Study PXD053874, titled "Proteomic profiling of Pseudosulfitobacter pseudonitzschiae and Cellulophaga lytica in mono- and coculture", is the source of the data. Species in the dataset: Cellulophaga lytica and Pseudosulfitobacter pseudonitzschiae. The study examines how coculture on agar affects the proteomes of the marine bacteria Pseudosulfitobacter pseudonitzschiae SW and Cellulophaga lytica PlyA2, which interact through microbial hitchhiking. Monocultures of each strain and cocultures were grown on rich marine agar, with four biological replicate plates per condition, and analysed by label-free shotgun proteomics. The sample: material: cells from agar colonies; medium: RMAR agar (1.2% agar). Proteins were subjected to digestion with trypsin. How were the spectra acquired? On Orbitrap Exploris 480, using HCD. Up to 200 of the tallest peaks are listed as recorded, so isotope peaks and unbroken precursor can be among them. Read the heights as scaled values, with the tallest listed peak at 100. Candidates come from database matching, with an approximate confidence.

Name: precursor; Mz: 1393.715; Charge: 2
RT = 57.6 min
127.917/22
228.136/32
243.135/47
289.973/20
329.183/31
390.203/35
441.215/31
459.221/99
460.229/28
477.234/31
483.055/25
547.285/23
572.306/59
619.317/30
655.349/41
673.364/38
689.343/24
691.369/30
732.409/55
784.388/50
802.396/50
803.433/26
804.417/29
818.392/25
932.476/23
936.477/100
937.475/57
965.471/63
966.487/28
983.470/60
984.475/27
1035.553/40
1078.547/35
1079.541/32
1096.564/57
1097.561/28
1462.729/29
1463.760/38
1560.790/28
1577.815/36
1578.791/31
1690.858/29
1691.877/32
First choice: EIFSITEYIIDGEQLVKQFTNLAD
How sure: 90%
Could also be: none close
Modifications: none; Elemental formula: C127H196N28O42; Theoretical neutral mass: 2785.4062 Da; Explained intensity: 61%; Backbone bonds with an ion: 9 of 23; Source protein: Uncharacterized protein (Celly_3061, F0RDD6); Position in protein: 129-152; Order taken from the database: E1-I2, I5-T6, E7-Y8, I10-D11, G12-L15, K17-D24
Fragment matches: 228.136 -> int(NL) | 243.135 -> b2 | 329.183 -> int(TNL) | 390.203 -> b3 | 459.221 -> b4-H2O | 460.229 -> b4-H2O isotope | 477.234 -> b4 | 572.306 -> b5-H2O | 673.364 -> b6-H2O | 691.369 -> b6 | 802.396 -> b7-H2O | 936.477 -> y8 | 937.475 -> y8 isotope | 965.471 -> b8-H2O | 983.470 -> b8 | 984.475 -> b8 isotope | 1035.553 -> y9 | 1078.547 -> b9-H2O | 1096.564 -> b9 | 1097.561 -> b9 isotope | 1462.729 -> y13 | 1690.858 -> y15